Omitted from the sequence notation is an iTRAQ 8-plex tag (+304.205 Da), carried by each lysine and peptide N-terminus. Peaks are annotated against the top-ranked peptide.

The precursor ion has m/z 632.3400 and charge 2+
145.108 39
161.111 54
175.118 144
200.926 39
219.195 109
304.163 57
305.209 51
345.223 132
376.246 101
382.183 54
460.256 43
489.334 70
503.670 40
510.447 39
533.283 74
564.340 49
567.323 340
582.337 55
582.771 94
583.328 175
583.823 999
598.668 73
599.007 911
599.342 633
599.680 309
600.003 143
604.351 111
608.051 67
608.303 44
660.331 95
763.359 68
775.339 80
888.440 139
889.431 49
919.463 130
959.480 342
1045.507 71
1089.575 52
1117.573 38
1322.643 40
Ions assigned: 175.12: y1 +R, 345.22: y3 +AV, 460.26: y4 +D, 660.33: y6 +AE, 888.44: y8 +ID, 376.25: b1 +A, 489.33: b2 +I, 604.35: b3 +D, 919.46: b6 +AED, 1089.58: b8 +AV, 305.21: whole tag
Candidate: AIDAEDAVR
Assignment confidence: 90%
Mods: only the fixed ones; Chemical formula: C46[13C]7H90N15[15N]O19; Calculated mass: 1262.6773 Da; Precursor error: -9.4 ppm; Matched intensity: 17%; Cleavages seen: 6 of 8; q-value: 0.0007; Organism: Phaeodactylum tricornutum; Measured neutral mass: 1262.665 Da; Order taken from the database: A4-E5, A7-V8

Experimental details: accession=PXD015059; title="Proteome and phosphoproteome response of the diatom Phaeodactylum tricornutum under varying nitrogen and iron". The specimen is from Phaeodactylum tricornutum. Sample details: material: cells. Digestion of the proteins employed trypsin. Instrument = LTQ Orbitrap Velos.